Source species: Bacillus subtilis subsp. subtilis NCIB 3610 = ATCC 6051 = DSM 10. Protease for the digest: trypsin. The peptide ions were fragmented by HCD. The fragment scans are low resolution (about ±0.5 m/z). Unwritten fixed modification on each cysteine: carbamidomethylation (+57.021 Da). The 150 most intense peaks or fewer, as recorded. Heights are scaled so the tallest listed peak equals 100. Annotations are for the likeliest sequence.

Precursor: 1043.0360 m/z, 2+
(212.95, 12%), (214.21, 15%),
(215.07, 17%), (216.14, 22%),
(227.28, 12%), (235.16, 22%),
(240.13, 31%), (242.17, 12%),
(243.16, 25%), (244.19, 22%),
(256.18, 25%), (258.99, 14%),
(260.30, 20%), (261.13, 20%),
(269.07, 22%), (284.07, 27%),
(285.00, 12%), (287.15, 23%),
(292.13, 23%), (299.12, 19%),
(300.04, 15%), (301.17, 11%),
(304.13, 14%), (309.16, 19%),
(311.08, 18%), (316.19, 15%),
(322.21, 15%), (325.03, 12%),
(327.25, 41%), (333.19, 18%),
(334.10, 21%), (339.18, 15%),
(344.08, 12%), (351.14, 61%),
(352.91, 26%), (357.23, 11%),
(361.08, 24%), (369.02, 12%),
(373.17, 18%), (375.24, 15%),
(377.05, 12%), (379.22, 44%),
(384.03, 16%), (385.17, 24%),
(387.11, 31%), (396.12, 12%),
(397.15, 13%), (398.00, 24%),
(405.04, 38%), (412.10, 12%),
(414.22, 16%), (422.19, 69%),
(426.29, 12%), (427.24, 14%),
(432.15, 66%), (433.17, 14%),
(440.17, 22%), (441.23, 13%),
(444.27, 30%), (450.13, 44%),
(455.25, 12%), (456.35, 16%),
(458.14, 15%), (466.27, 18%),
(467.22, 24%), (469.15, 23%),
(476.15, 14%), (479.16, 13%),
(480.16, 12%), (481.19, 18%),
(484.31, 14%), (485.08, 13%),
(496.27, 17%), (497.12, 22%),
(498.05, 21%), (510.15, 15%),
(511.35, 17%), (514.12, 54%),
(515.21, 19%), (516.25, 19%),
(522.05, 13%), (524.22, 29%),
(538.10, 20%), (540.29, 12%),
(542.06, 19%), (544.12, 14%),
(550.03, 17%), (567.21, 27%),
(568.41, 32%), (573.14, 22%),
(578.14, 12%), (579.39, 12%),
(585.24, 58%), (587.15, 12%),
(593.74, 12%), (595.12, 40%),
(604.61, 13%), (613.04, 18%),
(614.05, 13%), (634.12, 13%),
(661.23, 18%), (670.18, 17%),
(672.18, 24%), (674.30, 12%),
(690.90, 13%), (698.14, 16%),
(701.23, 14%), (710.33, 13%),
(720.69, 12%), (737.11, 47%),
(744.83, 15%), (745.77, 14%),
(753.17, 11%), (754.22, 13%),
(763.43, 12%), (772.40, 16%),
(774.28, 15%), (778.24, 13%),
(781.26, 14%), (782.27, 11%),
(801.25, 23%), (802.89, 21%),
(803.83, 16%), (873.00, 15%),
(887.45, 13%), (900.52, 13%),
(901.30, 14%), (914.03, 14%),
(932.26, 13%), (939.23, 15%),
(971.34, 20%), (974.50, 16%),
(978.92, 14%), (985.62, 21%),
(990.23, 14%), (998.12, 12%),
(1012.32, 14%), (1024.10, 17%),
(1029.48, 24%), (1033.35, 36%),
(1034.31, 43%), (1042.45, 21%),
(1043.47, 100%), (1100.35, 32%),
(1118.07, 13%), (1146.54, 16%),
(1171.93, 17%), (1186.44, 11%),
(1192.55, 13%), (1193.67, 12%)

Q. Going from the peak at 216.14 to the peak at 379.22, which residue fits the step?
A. The residue mass of tyrosine (Y) is 163.06, which matches the gap of 163.08.

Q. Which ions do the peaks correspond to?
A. 260.30 is y2, 373.17 is y3, 444.27 is y4, 573.14 is y5, 672.18 is y6, 1033.35 is y9, 1146.54 is y10, 737.11 is y14^2, 216.14 is b3, 379.22 is b4, 542.06 is b5, 613.04 is b6, 710.33 is b7, 781.26 is b8, 242.17 is y2-H2O, 426.29 is y4-H2O, 361.08 is b4-H2O, 524.22 is b5-H2O, 595.12 is b6-H2O, 1034.31 is prec-H2O^2

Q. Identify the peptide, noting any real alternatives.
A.
  GSAYYAPAASLTEMVEAILK (0.99)